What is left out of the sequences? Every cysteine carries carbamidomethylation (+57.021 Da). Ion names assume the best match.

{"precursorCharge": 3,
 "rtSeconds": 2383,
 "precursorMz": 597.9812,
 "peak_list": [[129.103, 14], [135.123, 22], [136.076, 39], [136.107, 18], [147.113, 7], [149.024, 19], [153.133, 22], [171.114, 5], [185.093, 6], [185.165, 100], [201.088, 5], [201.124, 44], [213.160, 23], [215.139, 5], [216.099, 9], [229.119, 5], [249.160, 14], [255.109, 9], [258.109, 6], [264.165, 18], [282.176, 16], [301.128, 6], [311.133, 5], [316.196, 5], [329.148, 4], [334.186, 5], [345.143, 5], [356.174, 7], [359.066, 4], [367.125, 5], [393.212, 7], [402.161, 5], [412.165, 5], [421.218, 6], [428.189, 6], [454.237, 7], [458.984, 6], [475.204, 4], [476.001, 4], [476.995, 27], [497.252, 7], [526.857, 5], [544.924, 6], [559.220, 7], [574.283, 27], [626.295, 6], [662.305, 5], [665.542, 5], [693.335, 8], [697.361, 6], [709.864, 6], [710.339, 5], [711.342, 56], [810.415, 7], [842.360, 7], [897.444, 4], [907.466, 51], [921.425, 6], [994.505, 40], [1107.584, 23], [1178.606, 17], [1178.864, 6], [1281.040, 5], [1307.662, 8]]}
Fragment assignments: 135.123 (y1-H2O), 136.076 (immonium Y), 136.107 (y1-NH3), 153.133 (y1), 171.114 (LG internal), 185.093 (SP internal), 185.165 (a2), 201.088 (EA internal), 201.124 (LS internal), 213.160 (b2), 216.099 (SQ internal), 258.109 (QE internal), 264.165 (y2-H2O), 282.176 (y2), 301.128 (HY internal), 311.133 (QEA-H2O internal), 329.148 (QEA internal), 334.186 (PVH internal), 345.143 (SQE internal), 356.174 (y5 2+), 393.212 (y3-H2O), 402.161 (GSQE internal), 421.218 (SPVH internal), 454.237 (y7 2+), 497.252 (PVHY internal), 559.220 (HYEE internal), 574.283 (y4), 626.295 (PVHYE internal), 693.335 (y5-H2O), 711.342 (y5), 810.415 (y6), 907.466 (y7), 994.505 (y8), 1107.584 (y9), 1178.606 (y10), 1307.662 (y11)
Rank 1: VLGSQEALSPVHYEEK[+6.0201] (firm)
Modified residues: a heavy SILAC label on K16 | Chemical formula: C73[13C]6H124N20O27 | Share of listed intensity explained: 76% | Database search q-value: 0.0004 | Organism: Mus musculus | Measured neutral mass: 1790.922 Da | Order not fixed by the main ion series: V1-L2, G3-Q5, Y13-E14

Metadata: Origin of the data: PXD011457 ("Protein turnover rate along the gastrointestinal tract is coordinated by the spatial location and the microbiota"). The sample was taken from Mus musculus. enzyme=trypsin. Fragmentation type: HCD.